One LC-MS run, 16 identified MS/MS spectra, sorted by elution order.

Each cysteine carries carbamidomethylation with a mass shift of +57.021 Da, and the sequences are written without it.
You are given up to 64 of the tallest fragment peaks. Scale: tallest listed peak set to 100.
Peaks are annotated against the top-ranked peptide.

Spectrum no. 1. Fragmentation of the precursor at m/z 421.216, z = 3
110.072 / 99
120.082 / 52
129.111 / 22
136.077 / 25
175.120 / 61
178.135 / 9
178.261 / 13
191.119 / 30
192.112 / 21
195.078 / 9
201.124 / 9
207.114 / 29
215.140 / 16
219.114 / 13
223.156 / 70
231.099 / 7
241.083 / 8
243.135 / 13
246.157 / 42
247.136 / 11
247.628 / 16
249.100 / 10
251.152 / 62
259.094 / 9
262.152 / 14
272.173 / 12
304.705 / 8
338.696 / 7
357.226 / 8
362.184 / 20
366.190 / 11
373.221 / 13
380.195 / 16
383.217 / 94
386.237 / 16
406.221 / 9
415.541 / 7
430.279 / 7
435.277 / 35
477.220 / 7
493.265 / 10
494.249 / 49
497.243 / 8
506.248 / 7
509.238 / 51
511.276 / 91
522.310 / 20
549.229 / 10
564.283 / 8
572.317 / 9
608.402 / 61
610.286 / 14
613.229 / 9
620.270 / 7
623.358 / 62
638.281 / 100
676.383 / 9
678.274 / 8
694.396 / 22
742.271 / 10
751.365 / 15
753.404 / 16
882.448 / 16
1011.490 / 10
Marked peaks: 110.072 imm(H), 175.120 y1, 192.112 y3²⁺, 215.140 internal IE-CO, 223.156 a2, 231.099 internal EE-CO, 241.083 internal EE-H2O, 243.135 internal IE, 246.157 y2, 247.628 y4-NH3²⁺, 251.152 b2, 259.094 internal EE, 362.184 b3-H2O, 366.190 y3-NH3, 380.195 b3, 383.217 y3, 415.541 parent-NH3³⁺, 493.265 y4-H2O, 494.249 y4-NH3, 497.243 y8-H2O²⁺, 506.248 y8²⁺, 509.238 b4, 511.276 y4, 610.286 a5, 620.270 b5-H2O, 638.281 b5, 751.365 b6, 753.404 y6, 882.448 y7, 1011.490 y8
Putative peptide: HIEEEIQHAR
Posterior probability: 99%
Modified residues: none | Chemical formula: C53H84N18O18 | Bond coverage: 8 of 9 | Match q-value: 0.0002

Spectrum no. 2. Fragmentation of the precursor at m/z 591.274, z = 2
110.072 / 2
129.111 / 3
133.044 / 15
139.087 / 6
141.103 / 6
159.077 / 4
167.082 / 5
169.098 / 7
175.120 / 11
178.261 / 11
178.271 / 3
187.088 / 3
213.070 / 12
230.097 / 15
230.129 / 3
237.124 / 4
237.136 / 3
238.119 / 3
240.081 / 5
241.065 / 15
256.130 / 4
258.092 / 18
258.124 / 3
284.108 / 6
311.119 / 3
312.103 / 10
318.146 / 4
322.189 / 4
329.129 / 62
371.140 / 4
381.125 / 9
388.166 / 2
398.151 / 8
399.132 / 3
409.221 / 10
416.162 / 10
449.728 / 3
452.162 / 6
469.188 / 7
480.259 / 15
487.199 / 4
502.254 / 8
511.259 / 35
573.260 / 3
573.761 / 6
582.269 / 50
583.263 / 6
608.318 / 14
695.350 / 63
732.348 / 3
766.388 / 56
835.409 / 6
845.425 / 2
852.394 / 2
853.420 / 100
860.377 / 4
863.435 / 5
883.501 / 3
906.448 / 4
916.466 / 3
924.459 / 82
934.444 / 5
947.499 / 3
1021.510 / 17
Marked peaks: 133.044 a1, 141.103 internal PA-CO, 159.077 internal AS, 169.098 internal PA, 175.120 y1, 230.097 a2, 238.119 internal PAS-H2O, 240.081 b2-H2O, 256.130 internal PAS, 258.092 b2, 311.119 b3-H2O, 322.189 y2, 329.129 b3, 388.166 a4, 398.151 b4-H2O, 409.221 y3, 416.162 b4, 469.188 b5-H2O, 480.259 y4, 487.199 b5, 502.254 y10-H2O²⁺, 511.259 y10²⁺, 582.269 parent-H2O²⁺, 608.318 y5, 695.350 y6, 766.388 y7, 835.409 y8-H2O, 853.420 y8, 906.448 y9-H2O, 924.459 y9, 1021.510 y10
Putative peptide: CPASASQASFR
Posterior probability: 99%
Modified residues: only the fixed ones | Chemical formula: C48H76N16O17S | Bond coverage: 10 of 10 | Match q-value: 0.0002

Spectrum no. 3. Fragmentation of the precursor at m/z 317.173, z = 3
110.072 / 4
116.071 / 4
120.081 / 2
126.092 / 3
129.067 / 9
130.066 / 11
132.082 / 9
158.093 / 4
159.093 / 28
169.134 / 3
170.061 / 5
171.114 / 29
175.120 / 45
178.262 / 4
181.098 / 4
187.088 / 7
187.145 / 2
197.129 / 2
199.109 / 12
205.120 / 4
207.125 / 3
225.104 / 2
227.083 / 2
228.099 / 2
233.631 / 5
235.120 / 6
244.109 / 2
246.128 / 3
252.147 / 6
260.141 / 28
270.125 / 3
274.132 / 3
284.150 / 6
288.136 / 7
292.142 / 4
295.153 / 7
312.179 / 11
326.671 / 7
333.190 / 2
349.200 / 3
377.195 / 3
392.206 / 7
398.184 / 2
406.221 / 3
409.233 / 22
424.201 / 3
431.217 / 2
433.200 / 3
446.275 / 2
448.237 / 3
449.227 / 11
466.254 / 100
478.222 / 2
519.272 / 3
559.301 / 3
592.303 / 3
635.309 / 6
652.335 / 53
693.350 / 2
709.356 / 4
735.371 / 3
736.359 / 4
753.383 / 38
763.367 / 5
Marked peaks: 110.072 imm(H), 158.093 y1-NH3, 159.093 imm(W), 169.134 a2, 171.114 internal PT-CO, 175.120 y1, 181.098 internal PT-H2O, 197.129 b2, 199.109 internal PT, 205.120 y3²⁺, 207.125 internal PH-CO, 233.631 y4²⁺, 235.120 internal PH, 244.109 internal WG, 260.141 internal TW-CO, 270.125 internal TW-H2O, 284.150 y7³⁺, 288.136 internal TW, 292.142 internal GPH, 295.153 y2-NH3, 312.179 y2, 326.671 y5²⁺, 377.195 y6²⁺, 392.206 y3-NH3, 409.233 y3, 449.227 y4-NH3, 466.254 y4, 478.222 internal WGPH, 635.309 y5-NH3, 652.335 y5, 735.371 y6-H2O, 736.359 y6-NH3, 753.383 y6
Putative peptide: VPTWGPHR
Posterior probability: 99%
Modified residues: none | Chemical formula: C44H64N14O10 | Bond coverage: 7 of 7 | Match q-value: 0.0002

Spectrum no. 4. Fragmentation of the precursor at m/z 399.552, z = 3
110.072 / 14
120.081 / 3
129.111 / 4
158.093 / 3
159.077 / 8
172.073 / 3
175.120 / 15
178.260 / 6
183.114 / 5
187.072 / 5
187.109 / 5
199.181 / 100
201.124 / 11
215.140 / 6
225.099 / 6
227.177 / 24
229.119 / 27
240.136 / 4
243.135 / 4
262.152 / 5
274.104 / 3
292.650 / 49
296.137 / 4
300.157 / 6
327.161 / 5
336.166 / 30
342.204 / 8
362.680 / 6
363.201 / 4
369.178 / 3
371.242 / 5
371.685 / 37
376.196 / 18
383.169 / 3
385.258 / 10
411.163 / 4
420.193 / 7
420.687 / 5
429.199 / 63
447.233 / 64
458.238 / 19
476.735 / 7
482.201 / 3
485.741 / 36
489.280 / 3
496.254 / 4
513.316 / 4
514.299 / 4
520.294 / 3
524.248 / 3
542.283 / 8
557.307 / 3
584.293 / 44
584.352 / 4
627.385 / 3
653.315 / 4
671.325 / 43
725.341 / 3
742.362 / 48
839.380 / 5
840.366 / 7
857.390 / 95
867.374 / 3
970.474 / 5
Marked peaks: 110.072 imm(H), 158.093 y1-NH3, 159.077 internal AS, 175.120 y1, 187.072 internal DA, 199.181 a2, 201.124 internal ID-CO, 225.099 internal SH, 227.177 b2, 229.119 internal ID, 262.152 y2, 274.104 internal DAS, 292.650 y5²⁺, 296.137 internal ASH, 300.157 internal IDA, 327.161 y6-H2O²⁺, 336.166 y6²⁺, 342.204 internal LID, 362.680 y7-H2O²⁺, 371.685 y7²⁺, 376.196 y3, 411.163 internal DASH, 420.193 y8-H2O²⁺, 420.687 y8-NH3²⁺, 429.199 y8²⁺, 447.233 y4, 476.735 y9-H2O²⁺, 485.741 y9²⁺, 542.283 y10²⁺, 584.293 y5, 653.315 y6-H2O, 671.325 y6, 725.341 y7-NH3, 742.362 y7, 839.380 y8-H2O, 840.366 y8-NH3, 857.390 y8, 970.474 y9
Putative peptide: ILIDASHANSR
Posterior probability: 99%
Modified residues: none | Chemical formula: C50H85N17O17 | Bond coverage: 10 of 10 | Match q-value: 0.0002

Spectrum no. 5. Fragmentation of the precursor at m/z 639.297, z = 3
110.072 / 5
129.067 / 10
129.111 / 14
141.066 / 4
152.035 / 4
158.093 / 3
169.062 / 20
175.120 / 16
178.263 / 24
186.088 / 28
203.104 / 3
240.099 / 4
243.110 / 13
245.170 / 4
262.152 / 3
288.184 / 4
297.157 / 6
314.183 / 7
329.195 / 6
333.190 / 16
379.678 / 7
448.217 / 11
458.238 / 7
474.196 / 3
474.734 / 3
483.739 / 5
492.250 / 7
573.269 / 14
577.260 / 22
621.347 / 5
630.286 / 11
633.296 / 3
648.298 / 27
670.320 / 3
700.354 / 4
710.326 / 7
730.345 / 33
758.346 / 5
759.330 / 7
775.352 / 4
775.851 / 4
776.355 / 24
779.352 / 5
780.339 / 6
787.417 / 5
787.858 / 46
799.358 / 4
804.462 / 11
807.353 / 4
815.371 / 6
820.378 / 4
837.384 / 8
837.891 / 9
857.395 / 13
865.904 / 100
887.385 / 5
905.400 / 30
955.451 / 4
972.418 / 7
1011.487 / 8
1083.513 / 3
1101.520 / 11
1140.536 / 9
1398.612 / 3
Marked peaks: 158.093 a2, 169.062 b2-NH3, 175.120 y1, 186.088 b2, 243.110 b3, 333.190 y3, 379.678 y7-H2O²⁺, 448.217 y4, 458.238 internal VDSR, 474.196 internal DSRD, 577.260 y5, 630.286 y6-H2O, 633.296 parent-H2O³⁺, 648.298 y6, 670.320 b13²⁺, 730.345 y13²⁺, 758.346 y7-H2O, 759.330 y7-NH3, 776.355 y7, 779.352 y14-NH3²⁺, 787.858 y14²⁺, 815.371 b8, 857.395 y16-NH3²⁺, 865.904 y16²⁺, 887.385 y8-H2O, 905.400 y8, 1011.487 b10, 1083.513 y10-H2O, 1101.520 y10, 1140.536 b11
Putative peptide: GQGVDSRDPVEQAEDSAR
Posterior probability: 99%
Modified residues: none | Chemical formula: C75H122N26O33 | Bond coverage: 12 of 17 | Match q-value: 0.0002

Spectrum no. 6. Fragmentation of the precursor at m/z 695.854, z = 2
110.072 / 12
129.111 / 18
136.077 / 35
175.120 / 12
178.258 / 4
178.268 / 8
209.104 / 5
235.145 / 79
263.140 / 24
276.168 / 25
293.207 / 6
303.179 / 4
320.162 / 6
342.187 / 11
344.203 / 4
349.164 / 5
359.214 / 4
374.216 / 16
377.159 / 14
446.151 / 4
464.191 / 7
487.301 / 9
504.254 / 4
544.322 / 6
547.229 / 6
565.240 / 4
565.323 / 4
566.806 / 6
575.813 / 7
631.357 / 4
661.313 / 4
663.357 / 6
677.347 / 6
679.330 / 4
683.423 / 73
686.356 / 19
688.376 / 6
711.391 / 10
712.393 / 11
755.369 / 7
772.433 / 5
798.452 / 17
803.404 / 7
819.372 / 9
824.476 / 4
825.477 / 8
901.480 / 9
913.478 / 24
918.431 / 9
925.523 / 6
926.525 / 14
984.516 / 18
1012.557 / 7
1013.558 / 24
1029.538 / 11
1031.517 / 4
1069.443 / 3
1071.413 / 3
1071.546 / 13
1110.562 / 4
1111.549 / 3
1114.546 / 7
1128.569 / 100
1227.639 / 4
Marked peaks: 136.077 imm(Y), 175.120 y1, 235.145 a2, 263.140 b2, 303.179 y2, 320.162 b3, 374.216 y3, 487.301 y4, 683.423 y6, 798.452 y7, 913.478 y8, 984.516 y9, 1071.546 y10, 1110.562 y11-H2O, 1111.549 y11-NH3, 1128.569 y11, 1227.639 y12
Putative peptide: YVGSADDPVIAQR
Posterior probability: 99%
Modified residues: none | Chemical formula: C60H95N17O21 | Bond coverage: 11 of 12 | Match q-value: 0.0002

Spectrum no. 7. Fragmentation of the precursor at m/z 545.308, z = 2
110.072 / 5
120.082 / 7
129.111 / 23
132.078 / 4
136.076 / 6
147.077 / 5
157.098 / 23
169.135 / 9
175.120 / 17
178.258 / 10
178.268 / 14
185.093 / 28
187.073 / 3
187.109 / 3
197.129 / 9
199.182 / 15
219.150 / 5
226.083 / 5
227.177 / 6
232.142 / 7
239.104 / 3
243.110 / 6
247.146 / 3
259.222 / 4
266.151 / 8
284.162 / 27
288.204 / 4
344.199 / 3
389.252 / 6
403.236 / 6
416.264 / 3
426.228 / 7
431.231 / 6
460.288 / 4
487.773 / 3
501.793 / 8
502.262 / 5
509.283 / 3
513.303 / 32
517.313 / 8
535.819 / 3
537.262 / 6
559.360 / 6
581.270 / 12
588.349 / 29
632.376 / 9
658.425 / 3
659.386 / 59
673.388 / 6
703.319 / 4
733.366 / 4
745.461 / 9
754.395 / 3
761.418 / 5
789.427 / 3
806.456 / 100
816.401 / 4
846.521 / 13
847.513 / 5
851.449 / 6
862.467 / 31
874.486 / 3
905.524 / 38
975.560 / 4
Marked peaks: 120.082 imm(F), 157.098 a2, 169.135 internal PV-CO, 175.120 y1, 185.093 b2, 197.129 internal PV, 219.150 internal VF-CO, 247.146 internal VF, 266.151 b3-H2O, 284.162 b3, 288.204 y2, 344.199 internal PVF, 389.252 y3, 403.236 a4, 431.231 b4, 501.793 y9²⁺, 517.313 y4, 588.349 y5, 659.386 y6, 789.427 y7-NH3, 806.456 y7, 905.524 y8
Putative peptide: SPVFAAQTLR
Posterior probability: 99%
Modified residues: none | Chemical formula: C49H80N14O14 | Bond coverage: 9 of 9 | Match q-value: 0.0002

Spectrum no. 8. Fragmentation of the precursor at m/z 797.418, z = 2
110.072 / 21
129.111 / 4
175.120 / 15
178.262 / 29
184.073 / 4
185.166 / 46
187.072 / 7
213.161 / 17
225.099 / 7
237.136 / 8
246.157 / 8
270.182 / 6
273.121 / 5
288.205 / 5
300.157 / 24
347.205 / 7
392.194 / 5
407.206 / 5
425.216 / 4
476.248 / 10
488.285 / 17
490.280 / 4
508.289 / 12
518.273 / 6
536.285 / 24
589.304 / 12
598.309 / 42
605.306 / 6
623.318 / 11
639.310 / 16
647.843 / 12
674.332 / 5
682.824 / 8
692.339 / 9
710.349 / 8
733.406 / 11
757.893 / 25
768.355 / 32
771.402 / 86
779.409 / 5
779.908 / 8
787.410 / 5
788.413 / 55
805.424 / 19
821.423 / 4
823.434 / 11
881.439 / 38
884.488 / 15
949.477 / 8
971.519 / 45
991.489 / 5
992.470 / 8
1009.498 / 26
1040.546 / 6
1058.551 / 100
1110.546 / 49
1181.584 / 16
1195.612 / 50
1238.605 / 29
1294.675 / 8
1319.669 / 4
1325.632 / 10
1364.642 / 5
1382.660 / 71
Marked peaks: 110.072 imm(H), 175.120 y1, 187.072 b2, 225.099 internal HS, 237.136 internal VH, 246.157 y2, 300.157 b3, 425.216 internal HSSI, 488.285 y4, 508.289 a5, 518.273 b5-H2O, 536.285 b5, 589.304 y11-H2O²⁺, 598.309 y11²⁺, 605.306 b6-H2O, 623.318 b6, 647.843 y12²⁺, 692.339 b7-H2O, 710.349 b7, 771.402 y7, 788.413 parent-H2O²⁺, 805.424 b8-H2O, 823.434 b8, 884.488 y8, 971.519 y9, 1040.546 y10-H2O, 1058.551 y10, 1195.612 y11, 1294.675 y12
Putative peptide: EGIVHSSIPADELAR
Posterior probability: 99%
Modified residues: none | Chemical formula: C68H112N20O24 | Bond coverage: 10 of 14 | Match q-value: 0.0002
Likely also present: LVGSGATQIEYETAR/2 at m/z 797.91, with 213.161 b2, 270.182 b3, 347.205 y3, 476.248 y4, 639.310 y5, 768.355 y6, 881.439 y7, 1009.498 y8, 1110.546 y9, 1181.584 y10, 1238.605 y11, 1325.632 y12, 1382.660 y13

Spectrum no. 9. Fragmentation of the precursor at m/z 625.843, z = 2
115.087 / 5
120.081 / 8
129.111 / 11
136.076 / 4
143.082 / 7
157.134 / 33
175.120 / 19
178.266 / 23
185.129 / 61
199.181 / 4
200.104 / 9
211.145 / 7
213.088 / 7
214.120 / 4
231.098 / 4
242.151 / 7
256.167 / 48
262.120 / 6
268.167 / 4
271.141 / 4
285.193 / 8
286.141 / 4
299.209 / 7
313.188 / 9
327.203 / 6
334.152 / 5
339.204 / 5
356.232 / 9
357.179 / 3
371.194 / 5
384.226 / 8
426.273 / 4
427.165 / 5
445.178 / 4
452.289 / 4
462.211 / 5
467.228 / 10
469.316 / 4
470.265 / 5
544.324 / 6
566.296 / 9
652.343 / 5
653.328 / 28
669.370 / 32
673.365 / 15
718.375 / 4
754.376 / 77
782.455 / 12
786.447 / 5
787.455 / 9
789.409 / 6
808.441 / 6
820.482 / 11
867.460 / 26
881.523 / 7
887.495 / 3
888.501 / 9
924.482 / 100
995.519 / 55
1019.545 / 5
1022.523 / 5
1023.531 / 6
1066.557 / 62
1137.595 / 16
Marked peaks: 115.087 internal AA-CO, 136.076 imm(Y), 143.082 internal AA, 157.134 a2, 175.120 y1, 185.129 b2, 200.104 internal AAG, 214.120 internal AAA, 242.151 internal AGL, 256.167 b3, 271.141 internal AAAG, 299.209 a4, 313.188 internal AAGL, 327.203 b4, 356.232 a5, 384.226 b5, 467.228 y3, 566.296 y4, 653.328 y5, 754.376 y6, 867.460 y7, 924.482 y8, 995.519 y9, 1066.557 y10, 1137.595 y11
Putative peptide: LAAAGLTSVYER
Posterior probability: 99%
Modified residues: none | Chemical formula: C55H91N15O18 | Bond coverage: 10 of 11 | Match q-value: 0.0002

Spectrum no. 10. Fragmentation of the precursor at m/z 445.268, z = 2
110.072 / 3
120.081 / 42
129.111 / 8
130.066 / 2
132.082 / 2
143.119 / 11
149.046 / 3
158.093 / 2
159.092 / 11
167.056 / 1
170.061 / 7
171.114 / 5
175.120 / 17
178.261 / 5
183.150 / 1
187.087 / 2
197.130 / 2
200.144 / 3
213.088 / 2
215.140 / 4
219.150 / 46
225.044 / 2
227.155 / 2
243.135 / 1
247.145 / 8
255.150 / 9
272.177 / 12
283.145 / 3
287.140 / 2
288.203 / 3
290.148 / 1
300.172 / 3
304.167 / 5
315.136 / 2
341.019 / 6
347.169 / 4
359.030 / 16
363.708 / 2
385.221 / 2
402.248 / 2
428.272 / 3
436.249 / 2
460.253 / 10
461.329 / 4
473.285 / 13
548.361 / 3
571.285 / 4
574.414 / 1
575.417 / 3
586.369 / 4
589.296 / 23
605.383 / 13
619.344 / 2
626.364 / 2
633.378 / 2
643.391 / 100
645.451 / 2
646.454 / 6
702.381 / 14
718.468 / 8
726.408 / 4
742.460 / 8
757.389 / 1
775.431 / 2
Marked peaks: 120.081 imm(F), 143.119 internal GI-CO, 158.093 y1-NH3, 171.114 internal GI, 175.120 y1, 219.150 a2, 247.145 b2, 288.203 y2, 304.167 b3, 385.221 y3-NH3, 402.248 y3, 473.285 y4, 586.369 y5, 626.364 y6-NH3, 643.391 y6, 742.460 y7
Putative peptide: FVGIANLR
Posterior probability: 99%
Modified residues: none | Chemical formula: C41H68N12O10 | Bond coverage: 7 of 7 | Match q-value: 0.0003

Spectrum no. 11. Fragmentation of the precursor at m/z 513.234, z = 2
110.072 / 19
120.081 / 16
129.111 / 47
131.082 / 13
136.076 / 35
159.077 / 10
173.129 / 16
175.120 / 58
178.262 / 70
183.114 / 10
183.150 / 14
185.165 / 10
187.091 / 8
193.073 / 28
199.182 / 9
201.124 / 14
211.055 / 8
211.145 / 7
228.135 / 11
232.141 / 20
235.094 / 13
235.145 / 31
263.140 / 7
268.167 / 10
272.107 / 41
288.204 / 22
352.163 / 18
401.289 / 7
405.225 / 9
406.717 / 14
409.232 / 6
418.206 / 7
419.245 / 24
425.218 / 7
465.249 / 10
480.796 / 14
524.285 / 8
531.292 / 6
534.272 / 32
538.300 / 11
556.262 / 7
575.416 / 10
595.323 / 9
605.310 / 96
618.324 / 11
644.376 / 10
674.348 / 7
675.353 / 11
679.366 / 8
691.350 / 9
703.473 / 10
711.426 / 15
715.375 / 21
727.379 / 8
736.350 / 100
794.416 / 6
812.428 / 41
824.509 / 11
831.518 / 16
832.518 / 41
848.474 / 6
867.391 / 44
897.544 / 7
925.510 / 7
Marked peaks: 131.082 a2, 159.077 b2, 175.120 y1, 272.107 b3-H2O, 288.204 y2, 419.245 y3, 534.272 y4, 605.310 y5, 736.350 y6, 867.391 y7
Putative peptide: GTMMADMLR
Posterior probability: 99%
Modified residues: none | Chemical formula: C40H72N12O13S3 | Bond coverage: 7 of 8 | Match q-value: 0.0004

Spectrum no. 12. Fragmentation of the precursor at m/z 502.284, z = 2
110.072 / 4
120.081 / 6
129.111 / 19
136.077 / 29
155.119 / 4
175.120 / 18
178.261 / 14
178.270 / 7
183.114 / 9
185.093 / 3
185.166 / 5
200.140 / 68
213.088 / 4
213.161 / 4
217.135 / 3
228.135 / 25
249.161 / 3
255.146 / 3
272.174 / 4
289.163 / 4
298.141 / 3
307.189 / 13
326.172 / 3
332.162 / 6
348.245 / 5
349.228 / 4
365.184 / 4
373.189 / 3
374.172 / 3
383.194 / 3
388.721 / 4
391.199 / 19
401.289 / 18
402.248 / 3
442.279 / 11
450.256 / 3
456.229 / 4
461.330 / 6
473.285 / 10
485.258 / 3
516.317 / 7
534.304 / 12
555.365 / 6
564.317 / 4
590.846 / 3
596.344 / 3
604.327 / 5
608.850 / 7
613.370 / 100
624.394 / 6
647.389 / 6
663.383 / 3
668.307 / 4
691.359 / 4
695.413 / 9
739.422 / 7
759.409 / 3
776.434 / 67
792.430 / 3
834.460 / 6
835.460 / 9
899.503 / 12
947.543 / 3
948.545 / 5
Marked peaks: 136.077 imm(Y), 175.120 y1, 185.093 internal PD-CO, 200.140 a2, 213.088 internal PD, 228.135 b2, 307.189 y5²⁺, 326.172 internal PDL, 373.189 b3-H2O, 374.172 b3-NH3, 388.721 y6²⁺, 391.199 b3, 401.289 y3, 516.317 y4, 596.344 y5-NH3, 613.370 y5, 759.409 y6-NH3, 776.434 y6
Putative peptide: NLYPDLLR
Posterior probability: 99%
Modified residues: none | Chemical formula: C46H74N12O13 | Bond coverage: 5 of 7 | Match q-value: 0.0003

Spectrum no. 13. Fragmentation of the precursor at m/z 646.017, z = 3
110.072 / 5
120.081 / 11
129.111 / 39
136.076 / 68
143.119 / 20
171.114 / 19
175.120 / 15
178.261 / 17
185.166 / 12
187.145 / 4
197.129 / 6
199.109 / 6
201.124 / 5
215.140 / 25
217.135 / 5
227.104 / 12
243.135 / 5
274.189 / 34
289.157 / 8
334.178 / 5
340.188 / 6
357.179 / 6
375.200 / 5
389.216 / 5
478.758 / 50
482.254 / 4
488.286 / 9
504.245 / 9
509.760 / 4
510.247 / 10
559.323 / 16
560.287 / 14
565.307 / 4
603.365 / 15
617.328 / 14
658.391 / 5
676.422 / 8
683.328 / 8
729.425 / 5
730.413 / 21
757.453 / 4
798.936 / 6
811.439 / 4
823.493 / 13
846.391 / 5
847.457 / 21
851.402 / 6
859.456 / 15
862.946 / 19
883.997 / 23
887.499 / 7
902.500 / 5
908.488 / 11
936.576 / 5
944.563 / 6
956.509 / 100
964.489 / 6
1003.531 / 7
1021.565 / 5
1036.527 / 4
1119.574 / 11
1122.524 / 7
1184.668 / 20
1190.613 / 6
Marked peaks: 110.072 imm(H), 120.081 imm(F), 175.120 y1, 215.140 a2, 243.135 b2, 340.188 b3, 375.200 y3, 488.286 y4, 559.323 y5, 565.307 y17³⁺, 658.391 y6, 729.425 y7, 798.936 y16²⁺, 847.457 y17²⁺, 887.499 y9, 1184.668 y12
Putative peptide: ELPFAGHPTVGTAVALAER
Posterior probability: 99%
Modified residues: none | Chemical formula: C87H138N24O26 | Bond coverage: 10 of 18 | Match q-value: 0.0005
Likely also present: VAYPELLDDVR/2 at m/z 645.34, with 171.114 b2, 274.189 y2, 334.178 b3, 389.216 y3, 504.245 y4, 617.328 y5, 730.413 y6, 859.456 y7, 956.509 y8, 1119.574 y9, 1190.613 y10

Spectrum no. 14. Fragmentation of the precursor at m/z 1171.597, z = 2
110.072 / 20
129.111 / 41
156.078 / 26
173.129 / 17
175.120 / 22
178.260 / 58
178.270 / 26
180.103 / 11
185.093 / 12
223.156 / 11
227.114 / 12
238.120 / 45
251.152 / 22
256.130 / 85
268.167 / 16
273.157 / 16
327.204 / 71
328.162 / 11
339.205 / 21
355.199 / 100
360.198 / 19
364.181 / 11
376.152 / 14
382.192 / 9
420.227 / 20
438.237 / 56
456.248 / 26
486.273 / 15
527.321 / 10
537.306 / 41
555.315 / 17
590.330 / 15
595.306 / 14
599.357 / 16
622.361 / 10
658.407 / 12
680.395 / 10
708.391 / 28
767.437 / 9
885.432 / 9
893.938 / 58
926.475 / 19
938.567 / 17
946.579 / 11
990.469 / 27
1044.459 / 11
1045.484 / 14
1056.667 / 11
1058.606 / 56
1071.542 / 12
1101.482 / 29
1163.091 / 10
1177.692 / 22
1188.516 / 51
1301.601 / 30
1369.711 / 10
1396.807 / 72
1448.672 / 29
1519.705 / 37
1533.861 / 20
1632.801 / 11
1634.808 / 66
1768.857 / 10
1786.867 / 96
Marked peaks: 110.072 imm(H), 175.120 y1, 223.156 a2, 251.152 b2, 364.181 b3-H2O, 382.192 b3, 590.330 y6, 595.306 b5, 680.395 a6, 708.391 b6, 1163.091 parent-NH3²⁺, 1634.808 y16
Putative peptide: HLMVNIPAAYVEAVEDGSVATR
Posterior probability: 90%
Modified residues: none | Chemical formula: C102H164N28O33S | Bond coverage: 6 of 21 | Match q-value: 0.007

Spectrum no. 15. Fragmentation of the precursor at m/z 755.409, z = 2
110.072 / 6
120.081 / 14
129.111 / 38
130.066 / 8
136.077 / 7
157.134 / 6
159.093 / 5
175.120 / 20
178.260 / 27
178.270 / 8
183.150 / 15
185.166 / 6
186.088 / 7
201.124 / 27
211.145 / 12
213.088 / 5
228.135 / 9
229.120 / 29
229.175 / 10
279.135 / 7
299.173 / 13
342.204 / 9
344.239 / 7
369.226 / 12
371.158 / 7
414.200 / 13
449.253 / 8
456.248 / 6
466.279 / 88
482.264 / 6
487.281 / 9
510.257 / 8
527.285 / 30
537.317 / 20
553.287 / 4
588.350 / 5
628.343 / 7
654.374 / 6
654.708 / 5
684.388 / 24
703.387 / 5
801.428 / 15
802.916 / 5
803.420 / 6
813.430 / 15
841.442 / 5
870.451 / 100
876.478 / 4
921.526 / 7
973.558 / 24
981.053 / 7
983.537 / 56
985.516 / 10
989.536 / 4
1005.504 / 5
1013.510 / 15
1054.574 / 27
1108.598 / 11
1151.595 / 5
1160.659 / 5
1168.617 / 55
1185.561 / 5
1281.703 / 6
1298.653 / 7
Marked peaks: 120.081 imm(F), 175.120 y1, 186.088 internal NA, 201.124 a2, 228.135 internal IN, 229.120 b2, 299.173 internal INA, 342.204 b3, 369.226 y3, 449.253 y4-NH3, 456.248 b4, 466.279 y4, 510.257 b5-NH3, 527.285 b5, 537.317 y5, 684.388 y6, 813.430 y7, 870.451 y8, 983.537 y9, 1054.574 y10, 1151.595 y11-NH3, 1168.617 y11, 1281.703 y12
Putative peptide: DLINALGEFAPPPR
Posterior probability: 99%
Modified residues: none | Chemical formula: C69H108N18O20 | Bond coverage: 11 of 13 | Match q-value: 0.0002

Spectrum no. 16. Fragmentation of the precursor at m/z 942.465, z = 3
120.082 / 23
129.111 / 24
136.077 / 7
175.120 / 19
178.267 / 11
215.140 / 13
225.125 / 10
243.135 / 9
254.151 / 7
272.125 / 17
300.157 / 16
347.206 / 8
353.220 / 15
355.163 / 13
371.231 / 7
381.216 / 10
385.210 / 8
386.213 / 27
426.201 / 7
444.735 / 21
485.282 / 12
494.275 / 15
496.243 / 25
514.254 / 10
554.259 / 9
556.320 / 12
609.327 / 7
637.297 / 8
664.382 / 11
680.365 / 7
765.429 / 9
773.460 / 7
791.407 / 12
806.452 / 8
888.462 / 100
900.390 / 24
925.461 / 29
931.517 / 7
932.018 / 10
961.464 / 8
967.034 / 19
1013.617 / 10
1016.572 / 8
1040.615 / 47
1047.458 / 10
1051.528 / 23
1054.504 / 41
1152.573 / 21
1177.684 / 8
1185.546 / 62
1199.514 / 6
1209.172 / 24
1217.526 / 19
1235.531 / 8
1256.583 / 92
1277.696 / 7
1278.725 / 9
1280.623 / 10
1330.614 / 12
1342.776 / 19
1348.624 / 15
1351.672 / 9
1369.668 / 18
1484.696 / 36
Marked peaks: 120.082 imm(F), 136.077 imm(Y), 175.120 y1, 355.163 internal QPE, 426.201 internal AQPE, 444.735 y7²⁺, 554.259 internal PEQAQ, 791.407 y6, 888.462 y7, 1051.528 y8, 1152.573 y9, 1280.623 y10, 1351.672 y11
Putative peptide: LFTMLDSLAQPEQAQTYPPYNIER
Posterior probability: 90%
Modified residues: none | Chemical formula: C127H193N31O40S | Bond coverage: 7 of 23 | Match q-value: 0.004
Likely also present: ELGVDIAMECTGIFTAR/2 at m/z 941.96, with 243.135 b2, 300.157 b3, 347.206 y3, 494.275 y4, 514.254 b5, 664.382 y6, 765.429 y7, 925.461 y8, 1054.504 y9, 1185.546 y10, 1256.583 y11, 1369.668 y12, 1484.696 y13

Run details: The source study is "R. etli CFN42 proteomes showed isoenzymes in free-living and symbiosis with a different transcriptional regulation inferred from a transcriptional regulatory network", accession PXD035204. The origin of the sample is Rhizobium etli CFN 42. Cells lysed in urea/CHAPS, reduced, alkylated with IAA, ethanol-precipitated, lysines chemically acetylated, trypsin-digested, SDC removed; nano-LC-MS/MS on Orbitrap, MaxQuant label-free identification. Recorded for this sample: strain: CFN42; material: bacteroids from root nodules; setting: symbiosis with Phaseolus vulgaris; time: 18 days post-inoculation. Peptides were produced with trypsin as the protease. MS instrument: LTQ | fragmentation: HCD.